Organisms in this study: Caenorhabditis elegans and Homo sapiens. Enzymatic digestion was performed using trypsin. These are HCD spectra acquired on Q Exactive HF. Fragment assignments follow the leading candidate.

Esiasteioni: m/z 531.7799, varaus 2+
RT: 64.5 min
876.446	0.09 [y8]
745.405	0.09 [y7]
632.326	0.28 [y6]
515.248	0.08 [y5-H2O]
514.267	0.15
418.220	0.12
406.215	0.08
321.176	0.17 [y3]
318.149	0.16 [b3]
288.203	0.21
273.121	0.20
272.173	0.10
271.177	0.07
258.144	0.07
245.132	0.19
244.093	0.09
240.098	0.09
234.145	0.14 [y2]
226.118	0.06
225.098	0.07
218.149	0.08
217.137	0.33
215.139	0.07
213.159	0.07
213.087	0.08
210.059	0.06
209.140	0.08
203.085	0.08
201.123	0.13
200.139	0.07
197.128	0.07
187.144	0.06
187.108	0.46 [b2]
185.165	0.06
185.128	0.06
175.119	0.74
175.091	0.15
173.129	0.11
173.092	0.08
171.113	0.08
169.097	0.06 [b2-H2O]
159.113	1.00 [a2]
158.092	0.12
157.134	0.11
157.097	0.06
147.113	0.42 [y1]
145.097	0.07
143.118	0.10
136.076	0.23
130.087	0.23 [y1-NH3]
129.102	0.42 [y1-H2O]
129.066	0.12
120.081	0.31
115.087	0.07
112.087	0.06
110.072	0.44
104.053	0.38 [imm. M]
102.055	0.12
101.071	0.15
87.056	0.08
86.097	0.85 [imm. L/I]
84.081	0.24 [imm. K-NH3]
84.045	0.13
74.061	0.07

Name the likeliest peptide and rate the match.
SVMIVPDSSK
Match confidence: high, 99%